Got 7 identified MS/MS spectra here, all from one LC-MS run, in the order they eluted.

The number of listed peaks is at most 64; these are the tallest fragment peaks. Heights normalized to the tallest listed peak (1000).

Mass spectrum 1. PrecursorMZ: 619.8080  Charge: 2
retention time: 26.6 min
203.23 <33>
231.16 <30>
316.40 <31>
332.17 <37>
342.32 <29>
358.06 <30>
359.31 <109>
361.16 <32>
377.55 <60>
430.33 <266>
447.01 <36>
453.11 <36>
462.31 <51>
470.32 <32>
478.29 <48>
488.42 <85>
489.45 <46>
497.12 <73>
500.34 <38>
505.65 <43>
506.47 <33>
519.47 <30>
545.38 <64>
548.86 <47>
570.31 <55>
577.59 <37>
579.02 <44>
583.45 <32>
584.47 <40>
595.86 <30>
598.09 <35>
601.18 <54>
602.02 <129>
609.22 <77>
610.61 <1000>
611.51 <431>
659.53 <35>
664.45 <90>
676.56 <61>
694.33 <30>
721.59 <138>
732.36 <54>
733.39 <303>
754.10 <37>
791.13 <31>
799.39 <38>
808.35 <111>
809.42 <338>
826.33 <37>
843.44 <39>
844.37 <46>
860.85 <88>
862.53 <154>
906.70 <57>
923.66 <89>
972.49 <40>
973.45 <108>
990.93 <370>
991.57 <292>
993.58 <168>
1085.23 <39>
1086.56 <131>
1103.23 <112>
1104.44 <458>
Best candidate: K[Label:13C(6)]LEEGMDNYK[Label:13C(6)]
Posterior probability: 99%
Interpreted peaks: 316.40 is y2 +YK[Label:13C(6)] | 430.33 is y3 +N | 733.39 is y6 +GMD | 862.53 is y7 +E | 991.57 is y8 +E | 1104.44 is y9 +L | 694.33 is b6 | 809.42 is b7 +D | 923.66 is b8 +N | 1086.56 is b9 +Y | 844.37 is y7-H2O | 973.45 is y8-H2O | 231.16 is b2-NH3 | 359.31 is b3-H2O | 488.42 is b4-H2O | 478.29 is a4 | 610.61 is parent-H2O++

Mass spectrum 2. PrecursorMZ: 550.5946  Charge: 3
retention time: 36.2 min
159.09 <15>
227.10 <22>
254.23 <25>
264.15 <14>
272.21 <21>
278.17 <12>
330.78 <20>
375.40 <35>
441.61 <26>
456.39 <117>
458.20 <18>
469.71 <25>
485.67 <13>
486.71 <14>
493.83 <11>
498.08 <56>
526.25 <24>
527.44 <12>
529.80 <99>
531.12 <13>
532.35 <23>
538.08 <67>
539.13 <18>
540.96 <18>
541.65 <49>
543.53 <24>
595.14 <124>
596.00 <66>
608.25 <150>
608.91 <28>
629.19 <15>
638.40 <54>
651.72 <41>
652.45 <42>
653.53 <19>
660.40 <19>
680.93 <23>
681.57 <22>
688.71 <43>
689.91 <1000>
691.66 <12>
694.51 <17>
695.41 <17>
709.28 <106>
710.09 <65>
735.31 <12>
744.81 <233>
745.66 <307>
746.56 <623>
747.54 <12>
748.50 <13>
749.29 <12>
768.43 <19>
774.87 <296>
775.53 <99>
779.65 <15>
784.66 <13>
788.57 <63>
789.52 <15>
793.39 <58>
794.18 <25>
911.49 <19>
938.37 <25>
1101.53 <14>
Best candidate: TGLYNYYDDEK[Label:13C(6)]EK[Label:13C(6)]
Posterior probability: 99%
Interpreted peaks: 775.53 is y6 | 938.37 is y7 +Y | 469.71 is y7++ | 608.25 is y9++ +NY | 689.91 is y10++ +Y | 746.56 is y11++ +L | 498.08 is y11+++ | 774.87 is y12++ +G | 272.21 is b3 +TGL | 680.93 is y10-H2O++ | 254.23 is b3-H2O | 532.35 is b5-NH3

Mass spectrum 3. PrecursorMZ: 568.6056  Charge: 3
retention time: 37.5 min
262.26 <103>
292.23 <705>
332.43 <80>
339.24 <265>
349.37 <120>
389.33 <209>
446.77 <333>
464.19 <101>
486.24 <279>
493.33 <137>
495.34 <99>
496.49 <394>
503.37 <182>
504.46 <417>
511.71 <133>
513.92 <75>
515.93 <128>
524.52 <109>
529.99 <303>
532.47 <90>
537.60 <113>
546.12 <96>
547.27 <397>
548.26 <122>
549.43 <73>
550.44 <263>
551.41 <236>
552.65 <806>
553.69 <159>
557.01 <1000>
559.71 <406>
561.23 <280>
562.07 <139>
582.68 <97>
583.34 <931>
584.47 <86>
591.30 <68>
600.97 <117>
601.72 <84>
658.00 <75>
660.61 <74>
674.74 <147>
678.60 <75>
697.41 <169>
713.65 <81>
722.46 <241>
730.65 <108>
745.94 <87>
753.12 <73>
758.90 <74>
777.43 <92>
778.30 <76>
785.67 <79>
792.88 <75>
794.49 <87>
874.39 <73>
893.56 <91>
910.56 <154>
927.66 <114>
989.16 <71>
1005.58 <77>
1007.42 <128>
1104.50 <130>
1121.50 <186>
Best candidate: VPGHEASVDDNPFGTR[Label:13C(6)]
Posterior probability: 99%
Interpreted peaks: 339.24 is y3 +GTR[Label:13C(6)] | 486.24 is y4 +F | 583.34 is y5 +P | 292.23 is y5++ | 697.41 is y6 +N | 349.37 is y6++ | 464.19 is y8++ +DD | 513.92 is y9++ +V | 557.01 is y10++ +S | 591.30 is b6 | 777.43 is b8 +SV | 389.33 is b8++ | 446.77 is b9++ +D | 1007.42 is b10 +D | 504.46 is b10++ | 1121.50 is b11 +N | 561.23 is b11++ | 874.39 is b9-H2O | 495.34 is b10-H2O++ | 600.97 is b12-H2O++ | 584.47 is y5 M+1

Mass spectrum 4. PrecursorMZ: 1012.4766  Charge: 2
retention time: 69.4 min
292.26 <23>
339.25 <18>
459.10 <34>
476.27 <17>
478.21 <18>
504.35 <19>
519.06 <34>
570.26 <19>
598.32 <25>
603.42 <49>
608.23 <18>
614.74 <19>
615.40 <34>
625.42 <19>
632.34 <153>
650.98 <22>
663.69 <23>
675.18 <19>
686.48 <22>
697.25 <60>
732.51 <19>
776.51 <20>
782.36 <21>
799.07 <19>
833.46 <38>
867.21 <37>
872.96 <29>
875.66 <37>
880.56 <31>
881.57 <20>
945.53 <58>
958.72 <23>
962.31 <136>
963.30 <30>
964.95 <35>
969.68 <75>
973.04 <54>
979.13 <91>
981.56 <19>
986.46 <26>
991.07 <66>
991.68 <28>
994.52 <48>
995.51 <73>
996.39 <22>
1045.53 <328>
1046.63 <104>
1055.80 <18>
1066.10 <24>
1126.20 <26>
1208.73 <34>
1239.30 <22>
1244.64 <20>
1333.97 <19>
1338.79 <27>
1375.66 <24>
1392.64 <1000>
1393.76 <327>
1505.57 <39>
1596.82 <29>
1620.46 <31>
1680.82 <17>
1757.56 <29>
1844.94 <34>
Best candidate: YQLNLPSYPDTEC[Carbamidomethyl]VYR[Label:13C(6)]
Posterior probability: 99%
Interpreted peaks: 603.42 is y4 | 833.46 is y6 +TE | 1045.53 is y8 +PD | 1208.73 is y9 +Y | 1392.64 is y11 +PS | 1505.57 is y12 +L | 867.21 is y14++ +LN | 292.26 is b2 +YQ | 632.34 is b5 +LNL | 979.13 is b8 +PSY | 1680.82 is b14 | 1375.66 is y11-NH3 | 615.40 is b5-NH3 | 962.31 is b8-NH3 | 963.30 is b8-NH3 M+1 | 1046.63 is y8 M+1 | 1393.76 is y11 M+1

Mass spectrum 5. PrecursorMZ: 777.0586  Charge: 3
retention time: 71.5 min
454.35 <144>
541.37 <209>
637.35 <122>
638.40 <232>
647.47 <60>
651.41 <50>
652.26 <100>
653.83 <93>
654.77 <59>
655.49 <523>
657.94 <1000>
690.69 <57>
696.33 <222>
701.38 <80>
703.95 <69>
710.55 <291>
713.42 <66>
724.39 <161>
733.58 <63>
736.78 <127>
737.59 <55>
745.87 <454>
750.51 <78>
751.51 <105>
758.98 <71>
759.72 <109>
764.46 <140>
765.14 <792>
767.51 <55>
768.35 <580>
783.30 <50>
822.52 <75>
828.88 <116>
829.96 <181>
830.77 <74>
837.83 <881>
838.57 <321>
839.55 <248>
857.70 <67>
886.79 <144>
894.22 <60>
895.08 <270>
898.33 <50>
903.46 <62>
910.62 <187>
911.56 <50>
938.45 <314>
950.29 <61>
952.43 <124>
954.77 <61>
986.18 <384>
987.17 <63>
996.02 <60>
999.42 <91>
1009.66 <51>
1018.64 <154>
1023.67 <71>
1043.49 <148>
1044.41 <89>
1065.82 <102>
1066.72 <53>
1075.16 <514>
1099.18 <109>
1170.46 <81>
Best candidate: DK[Label:13C(6)]APGQLEC[Carbamidomethyl]ETAIAALNSC[Carbamidomethyl]LR[Label:13C(6)]
Posterior probability: 90%
Interpreted peaks: 454.35 is y3 +C[Carbamidomethyl]LR[Label:13C(6)] | 541.37 is y4 +S | 655.49 is y5 +N | 768.35 is y6 +L | 839.55 is y7 +A | 910.62 is y8 +A | 1023.67 is y9 +I | 710.55 is b13++ | 745.87 is b14++ +A | 837.83 is b16++ +AL | 895.08 is b17++ +N | 938.45 is b18++ +S | 1018.64 is b19++ +C[Carbamidomethyl] | 1075.16 is b20++ +L | 637.35 is y5-H2O | 638.40 is y5-NH3 | 750.51 is y6-H2O | 751.51 is y6-NH3 | 822.52 is y7-NH3 | 701.38 is b13-H2O++ | 1009.66 is b19-H2O++ | 911.56 is y8 M+1

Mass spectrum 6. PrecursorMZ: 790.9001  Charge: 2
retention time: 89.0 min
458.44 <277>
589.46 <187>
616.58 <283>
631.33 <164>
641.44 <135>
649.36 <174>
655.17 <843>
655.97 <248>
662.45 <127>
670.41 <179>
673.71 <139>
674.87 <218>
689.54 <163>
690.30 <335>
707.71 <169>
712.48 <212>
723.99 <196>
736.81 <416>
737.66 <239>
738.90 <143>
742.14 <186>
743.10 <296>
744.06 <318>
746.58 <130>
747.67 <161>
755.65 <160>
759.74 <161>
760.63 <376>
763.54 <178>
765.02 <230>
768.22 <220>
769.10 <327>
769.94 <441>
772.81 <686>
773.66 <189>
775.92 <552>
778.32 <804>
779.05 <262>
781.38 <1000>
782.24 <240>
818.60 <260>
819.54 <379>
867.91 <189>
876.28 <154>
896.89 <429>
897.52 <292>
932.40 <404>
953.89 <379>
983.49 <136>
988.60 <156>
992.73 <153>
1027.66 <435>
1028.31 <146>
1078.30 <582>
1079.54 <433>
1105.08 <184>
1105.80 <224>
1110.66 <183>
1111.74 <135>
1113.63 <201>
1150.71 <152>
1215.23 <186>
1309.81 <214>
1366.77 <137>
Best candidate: LTSEAFIETMFASK[Label:13C(6)]
Posterior probability: 99%
Interpreted peaks: 458.44 is y4 | 589.46 is y5 +M | 690.30 is y6 +T | 819.54 is y7 +E | 932.40 is y8 +I | 1079.54 is y9 +F | 1150.71 is y10 +A | 1366.77 is y12 +SE | 649.36 is b6 | 631.33 is b6-H2O

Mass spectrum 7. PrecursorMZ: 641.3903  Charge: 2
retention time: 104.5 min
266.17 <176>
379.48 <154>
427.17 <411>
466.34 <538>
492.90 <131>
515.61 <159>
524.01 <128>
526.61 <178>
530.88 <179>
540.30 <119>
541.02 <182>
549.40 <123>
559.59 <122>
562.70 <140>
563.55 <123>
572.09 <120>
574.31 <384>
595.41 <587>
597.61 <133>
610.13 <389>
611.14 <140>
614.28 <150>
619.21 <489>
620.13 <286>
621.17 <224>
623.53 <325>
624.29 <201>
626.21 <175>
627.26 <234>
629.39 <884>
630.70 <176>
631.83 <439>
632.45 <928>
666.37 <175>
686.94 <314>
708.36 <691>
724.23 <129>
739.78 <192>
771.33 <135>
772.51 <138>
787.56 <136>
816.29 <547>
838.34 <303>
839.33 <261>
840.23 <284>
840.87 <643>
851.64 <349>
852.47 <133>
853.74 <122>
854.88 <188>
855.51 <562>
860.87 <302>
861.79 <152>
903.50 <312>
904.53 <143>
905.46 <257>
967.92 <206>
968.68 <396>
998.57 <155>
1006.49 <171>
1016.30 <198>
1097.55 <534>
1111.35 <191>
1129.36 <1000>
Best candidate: ALELFLESLLK[Label:13C(6)]
Posterior probability: 99%
Interpreted peaks: 266.17 is y2 +LK[Label:13C(6)] | 379.48 is y3 +L | 466.34 is y4 +S | 595.41 is y5 +E | 708.36 is y6 +L | 855.51 is y7 +F | 968.68 is y8 +L | 1097.55 is y9 +E | 549.40 is y9++ | 427.17 is b4 | 574.31 is b5 +F | 816.29 is b7 +LE | 903.50 is b8 +S | 998.57 is b9-H2O | 632.45 is parent-H2O++ | 904.53 is b8 M+1

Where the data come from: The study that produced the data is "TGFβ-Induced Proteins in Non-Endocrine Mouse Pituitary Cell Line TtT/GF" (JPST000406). The sample was sourced from Mus musculus. Conditions of this sample: strain: TtT/GF; material: cultured cells; silac mix: vehicle (light) and TGFβ (heavy); fraction: fraction 4. Enzymatic digestion was performed using trypsin. Analysis was carried out on LTQ Orbitrap. Low-resolution MS/MS; allow 0.5 m/z on fragment masses.